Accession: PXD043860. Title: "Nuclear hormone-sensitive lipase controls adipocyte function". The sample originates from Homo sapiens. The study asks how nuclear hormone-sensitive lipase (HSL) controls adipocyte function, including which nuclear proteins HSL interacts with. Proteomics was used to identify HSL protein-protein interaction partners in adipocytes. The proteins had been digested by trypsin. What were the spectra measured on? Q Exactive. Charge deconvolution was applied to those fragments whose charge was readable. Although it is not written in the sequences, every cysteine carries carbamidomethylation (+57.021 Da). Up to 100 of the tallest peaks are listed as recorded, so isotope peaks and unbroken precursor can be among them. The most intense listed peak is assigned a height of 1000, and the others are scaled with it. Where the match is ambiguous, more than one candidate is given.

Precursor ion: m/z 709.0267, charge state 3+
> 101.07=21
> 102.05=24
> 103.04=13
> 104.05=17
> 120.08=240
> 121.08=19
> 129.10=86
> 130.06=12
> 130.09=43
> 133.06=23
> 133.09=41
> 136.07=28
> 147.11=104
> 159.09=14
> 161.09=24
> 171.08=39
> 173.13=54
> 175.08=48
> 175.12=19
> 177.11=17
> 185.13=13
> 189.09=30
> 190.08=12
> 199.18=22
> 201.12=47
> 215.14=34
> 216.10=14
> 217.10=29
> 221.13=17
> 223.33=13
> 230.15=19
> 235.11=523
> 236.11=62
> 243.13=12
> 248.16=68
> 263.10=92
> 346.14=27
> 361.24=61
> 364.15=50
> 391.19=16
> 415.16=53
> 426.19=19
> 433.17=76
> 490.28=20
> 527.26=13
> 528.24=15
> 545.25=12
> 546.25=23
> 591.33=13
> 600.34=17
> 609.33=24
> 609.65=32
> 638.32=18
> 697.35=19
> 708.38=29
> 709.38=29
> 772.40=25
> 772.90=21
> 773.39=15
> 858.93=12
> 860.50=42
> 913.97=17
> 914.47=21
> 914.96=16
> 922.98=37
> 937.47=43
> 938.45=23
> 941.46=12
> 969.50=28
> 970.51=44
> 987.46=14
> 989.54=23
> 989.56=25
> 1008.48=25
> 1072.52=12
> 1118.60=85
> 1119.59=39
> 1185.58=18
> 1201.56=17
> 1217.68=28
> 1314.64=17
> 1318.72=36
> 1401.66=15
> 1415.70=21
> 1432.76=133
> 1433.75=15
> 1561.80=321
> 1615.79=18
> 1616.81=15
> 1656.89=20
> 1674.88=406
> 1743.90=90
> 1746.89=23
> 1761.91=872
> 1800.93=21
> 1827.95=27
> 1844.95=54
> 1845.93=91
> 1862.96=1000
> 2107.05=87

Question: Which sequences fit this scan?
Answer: DFTSLENTVEERLTELTK, probability 0.99

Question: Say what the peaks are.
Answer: 147.11 [y1+], 248.16 [y2+], 361.24 [y3+], 490.28 [y4+], 591.33 [y5+], 989.56 [y8+], 1118.60 [y9+], 1217.68 [y10+], 609.33 [y10++], 1318.72 [y11+], 1432.76 [y12+], 1561.80 [y13+], 1674.88 [y14+], 1761.91 [y15+], 1862.96 [y16+], 263.10 [b2+], 364.15 [b3+], 129.10 [y1-H2O+], 130.09 [y1-NH3+], 230.15 [y2-H2O+], 600.34 [y10-H2O++], 772.40 [y13-H2O++], 772.90 [y13-NH3++], 1656.89 [y14-H2O+], 1743.90 [y15-H2O+], 1844.95 [y16-H2O+], 1845.93 [y16-NH3+], 922.98 [y16-H2O++], 346.14 [b3-H2O+], 433.17 [b4-H2O+], 546.25 [b5-H2O+], 235.11 [a2+], 161.09 [internal TS-CO], 171.08 [internal TS-H2O], 173.13 [internal SL-CO], 189.09 [internal TS], 201.12 [internal SL], 215.14 [internal LT], 216.10 [internal NT], 243.13 [internal LE], 102.05 [imm(E)], 120.08 [imm(F)], 121.08 [imm(F) iso1], 236.11 [a2+ iso1], 1119.59 [y9+ iso1]

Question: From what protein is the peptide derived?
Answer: Cytoskeleton-associated protein 4 (CKAP4, Q07065), residues 229 to 246.

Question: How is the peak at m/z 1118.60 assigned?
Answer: That's y9+ at m/z 1118.60, in other words the last 9 residues (EERLTELTK), charge 1+.

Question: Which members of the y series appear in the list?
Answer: y1, y2, y3, y4, y5, y8, y9, y10, y11, y12, y13, y14, y15 and y16.